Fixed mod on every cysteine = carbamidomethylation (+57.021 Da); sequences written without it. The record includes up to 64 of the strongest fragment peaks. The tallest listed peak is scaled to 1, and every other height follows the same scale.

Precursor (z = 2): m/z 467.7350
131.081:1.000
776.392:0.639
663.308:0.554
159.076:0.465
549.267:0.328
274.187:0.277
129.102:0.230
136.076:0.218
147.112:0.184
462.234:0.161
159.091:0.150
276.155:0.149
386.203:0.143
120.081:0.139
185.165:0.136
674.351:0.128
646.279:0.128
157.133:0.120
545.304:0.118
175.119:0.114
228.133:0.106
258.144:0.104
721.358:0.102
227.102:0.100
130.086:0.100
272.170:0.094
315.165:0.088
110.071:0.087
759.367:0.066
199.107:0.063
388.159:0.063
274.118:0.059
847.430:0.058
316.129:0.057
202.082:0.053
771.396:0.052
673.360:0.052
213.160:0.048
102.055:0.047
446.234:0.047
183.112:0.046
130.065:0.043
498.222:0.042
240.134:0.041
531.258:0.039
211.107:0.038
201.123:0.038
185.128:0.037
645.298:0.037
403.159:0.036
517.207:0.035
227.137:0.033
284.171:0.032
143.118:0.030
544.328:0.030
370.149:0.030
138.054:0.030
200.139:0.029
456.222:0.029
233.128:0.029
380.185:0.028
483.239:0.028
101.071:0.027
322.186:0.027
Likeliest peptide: SALNSWEK (prob. 0.99)
Modified residues: none
Elemental formula: C41H63N11O14
Calculated mass: 933.4556 Da
Explained intensity: 70%
Backbone bonds with an ion: 7 of 7
Protein match: Adhesion G protein-coupled receptor F5 (Adgrf5, G5E8Q8)
Position in protein: 805-812
Observed mass: 933.455 Da
Fragment annotation: E immonium = 102.055, y1-H2O = 129.102, y1-NH3 = 130.086, a2 = 131.081, y1 = 147.112, int(AL-CO) = 157.133, b2 = 159.076, W immonium = 159.091, int(AL) = 185.128, int(LN-CO) = 200.139, int(NS) = 202.082, int(LN) = 228.133, y2-H2O = 258.144, int(SW) = 274.118, y2 = 276.155, int(LNS) = 315.165, int(WE) = 316.129, int(NSW-H2O) = 370.149, y6-NH3++ = 380.185, b4 = 386.203, int(NSW) = 388.159, int(SWE) = 403.159, y3 = 462.234, int(NSWE) = 517.207, y4-H2O = 531.258, y4 = 549.267, y5-H2O = 645.298, y5-NH3 = 646.279, y5 = 663.308, y6-NH3 = 759.367, y6 = 776.392, y7 = 847.430

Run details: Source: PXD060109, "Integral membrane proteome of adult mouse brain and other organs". Species: Mus musculus. Recorded for this sample: genotype: wild type; material: lung; extract: integral membrane fraction (carbonate-extracted); time: adult. The protease used was trypsin.